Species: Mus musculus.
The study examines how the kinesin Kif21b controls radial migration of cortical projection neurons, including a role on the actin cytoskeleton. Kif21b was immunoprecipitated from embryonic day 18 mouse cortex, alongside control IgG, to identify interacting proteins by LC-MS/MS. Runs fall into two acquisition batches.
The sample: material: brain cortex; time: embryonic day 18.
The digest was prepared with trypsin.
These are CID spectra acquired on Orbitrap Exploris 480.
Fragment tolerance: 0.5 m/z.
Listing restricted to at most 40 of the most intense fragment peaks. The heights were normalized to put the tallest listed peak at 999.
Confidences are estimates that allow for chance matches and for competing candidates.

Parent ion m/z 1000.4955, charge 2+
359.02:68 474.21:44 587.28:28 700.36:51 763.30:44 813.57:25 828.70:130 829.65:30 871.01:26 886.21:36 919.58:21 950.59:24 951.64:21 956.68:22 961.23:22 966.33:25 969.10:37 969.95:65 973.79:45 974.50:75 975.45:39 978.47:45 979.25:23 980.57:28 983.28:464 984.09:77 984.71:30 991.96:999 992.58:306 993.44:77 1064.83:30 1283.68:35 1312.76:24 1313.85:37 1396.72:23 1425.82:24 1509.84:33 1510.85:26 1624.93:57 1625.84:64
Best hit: QTDMTGSSQNHLLLDALR
Assignment confidence: firm
PTMs: none; Calculated mass: 1998.9793 Da; Precursor mass error: -1.4 ppm; Backbone bonds with an ion: 7 of 17; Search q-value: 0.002; Protein's organism: Mus musculus; Precursor neutral mass: 1998.976 Da; Order not fixed by the main ion series: Q1-D3, M4-N10, A16-R18
Ion assignments:
359.02,y3
474.21,y4
587.28,y5
700.36,y6
813.57,y7
828.70,y15++
950.59,y8
1396.72,b13-NH3
1509.84,b14-NH3
1510.85,b14-NH3 13C